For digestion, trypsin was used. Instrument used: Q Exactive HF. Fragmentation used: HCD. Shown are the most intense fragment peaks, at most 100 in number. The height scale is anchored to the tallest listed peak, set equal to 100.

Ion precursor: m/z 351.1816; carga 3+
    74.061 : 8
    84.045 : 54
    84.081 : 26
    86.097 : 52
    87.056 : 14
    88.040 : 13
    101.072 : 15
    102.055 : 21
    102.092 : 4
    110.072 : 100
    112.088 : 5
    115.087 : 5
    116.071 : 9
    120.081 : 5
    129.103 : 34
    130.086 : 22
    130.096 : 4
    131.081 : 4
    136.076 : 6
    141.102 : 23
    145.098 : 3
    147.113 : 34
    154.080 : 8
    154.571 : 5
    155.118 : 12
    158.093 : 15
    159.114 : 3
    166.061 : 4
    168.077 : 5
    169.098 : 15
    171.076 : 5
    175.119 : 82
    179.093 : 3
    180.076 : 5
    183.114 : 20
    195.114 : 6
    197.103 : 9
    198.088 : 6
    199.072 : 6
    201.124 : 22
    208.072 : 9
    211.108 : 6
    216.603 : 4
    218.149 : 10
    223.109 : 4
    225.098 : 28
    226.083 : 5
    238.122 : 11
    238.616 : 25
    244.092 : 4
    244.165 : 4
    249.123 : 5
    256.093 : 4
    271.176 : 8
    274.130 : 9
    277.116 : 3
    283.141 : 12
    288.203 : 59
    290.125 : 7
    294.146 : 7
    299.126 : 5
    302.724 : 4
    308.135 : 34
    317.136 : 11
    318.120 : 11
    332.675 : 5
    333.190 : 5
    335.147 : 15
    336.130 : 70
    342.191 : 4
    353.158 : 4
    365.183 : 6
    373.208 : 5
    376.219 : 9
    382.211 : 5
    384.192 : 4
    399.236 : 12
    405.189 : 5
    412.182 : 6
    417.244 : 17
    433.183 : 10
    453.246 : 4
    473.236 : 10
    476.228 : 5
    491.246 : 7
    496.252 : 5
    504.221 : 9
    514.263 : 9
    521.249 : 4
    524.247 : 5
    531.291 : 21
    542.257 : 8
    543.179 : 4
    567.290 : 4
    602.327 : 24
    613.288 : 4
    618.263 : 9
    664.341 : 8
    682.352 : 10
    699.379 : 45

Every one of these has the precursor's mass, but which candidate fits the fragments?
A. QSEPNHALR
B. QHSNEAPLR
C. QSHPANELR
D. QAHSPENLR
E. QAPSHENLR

Best fit: C
Matches among the b and y ions: 2 for A, 4 for B, 8 for C, 4 for D and 5 for E.

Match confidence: secure, 99%
Assignments: 110.072: immonium H | 175.119: y1 | 336.130: b3-17 | 288.203: y2 | 84.045: immonium E-18 | 86.097: immonium L/I | 699.379: y6 | 225.098: SH internal | 602.327: y5 | 141.102: PA-28 internal | 531.291: y4 | 102.055: immonium E | 417.244: y3 | 158.093: y1-17 | 169.098: PA internal | 101.072: a1 | 335.147: b3-18 | 87.056: immonium N | 399.236: y3-18 | 283.141: PAN internal | 433.183: b4-17 | 682.352: y6-17 | 504.221: b5-17 | 514.263: y4-17 | 197.103: SH-28 internal | 618.263: b6-17 | 271.176: y2-17 | 412.182: PANE internal | 198.088: b2-18 | 199.072: b2-17 | 168.077: b3-18^2 | 112.088: immonium R-17 | 226.083: NE-18 internal | 216.603: b4-18^2 | 521.249: b5 | 244.092: NE internal | 353.158: b3